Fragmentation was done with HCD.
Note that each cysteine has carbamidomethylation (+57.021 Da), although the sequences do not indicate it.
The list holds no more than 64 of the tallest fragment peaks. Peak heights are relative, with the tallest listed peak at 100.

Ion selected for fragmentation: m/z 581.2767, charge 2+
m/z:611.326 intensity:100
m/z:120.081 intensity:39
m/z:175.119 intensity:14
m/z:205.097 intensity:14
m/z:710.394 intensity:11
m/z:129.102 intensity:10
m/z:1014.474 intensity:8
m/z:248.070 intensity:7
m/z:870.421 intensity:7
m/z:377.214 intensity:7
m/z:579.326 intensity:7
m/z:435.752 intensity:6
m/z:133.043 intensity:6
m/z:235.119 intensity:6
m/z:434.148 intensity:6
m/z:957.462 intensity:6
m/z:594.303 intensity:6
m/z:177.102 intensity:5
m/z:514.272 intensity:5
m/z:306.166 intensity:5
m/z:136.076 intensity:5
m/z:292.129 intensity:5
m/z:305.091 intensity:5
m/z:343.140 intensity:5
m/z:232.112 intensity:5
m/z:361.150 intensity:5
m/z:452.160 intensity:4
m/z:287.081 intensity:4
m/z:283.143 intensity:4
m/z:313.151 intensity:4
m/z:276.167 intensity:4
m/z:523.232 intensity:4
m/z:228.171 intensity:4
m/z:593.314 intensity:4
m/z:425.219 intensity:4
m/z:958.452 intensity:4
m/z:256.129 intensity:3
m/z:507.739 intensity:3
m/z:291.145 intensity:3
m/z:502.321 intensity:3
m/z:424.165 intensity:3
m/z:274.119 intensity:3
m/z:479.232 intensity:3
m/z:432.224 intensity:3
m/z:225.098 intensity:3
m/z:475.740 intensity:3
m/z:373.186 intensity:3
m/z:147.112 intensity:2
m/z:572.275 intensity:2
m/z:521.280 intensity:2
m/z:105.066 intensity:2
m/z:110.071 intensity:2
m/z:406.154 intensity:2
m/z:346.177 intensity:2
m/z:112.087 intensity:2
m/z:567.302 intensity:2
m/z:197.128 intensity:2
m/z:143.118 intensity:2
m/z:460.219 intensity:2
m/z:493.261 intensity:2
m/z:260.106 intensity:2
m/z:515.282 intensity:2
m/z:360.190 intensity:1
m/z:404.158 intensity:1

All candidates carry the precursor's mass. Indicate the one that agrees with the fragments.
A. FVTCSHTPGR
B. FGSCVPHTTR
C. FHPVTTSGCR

Choice B, FGSCVPHTTR.

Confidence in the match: 0.99
Ions assigned:
  110.071 H immonium
  112.087 R-NH3 immonium
  120.081 F immonium
  133.043 C(cam) immonium
  175.119 y1+
  177.102 a2+
  197.128 VP internal
  205.097 b2+
  232.112 CV-CO internal
  235.119 PH internal
  248.070 SC internal
  260.106 CV internal
  274.119 b3-H2O+
  276.167 y2+
  287.081 GSC-H2O internal
  292.129 b3+
  305.091 GSC internal
  306.166 y5++
  360.190 y3-NH3+
  377.214 y3+
  404.158 GSCV internal
  424.165 a4+
  434.148 b4-H2O+
  452.160 b4+
  479.232 y8++
  507.739 y9++
  514.272 y4+
  572.275 p-H2O++
  593.314 y5-H2O+
  594.303 y5-NH3+
  611.326 y5+
  710.394 y6+
  870.421 y7+
  957.462 y8+
  1014.474 y9+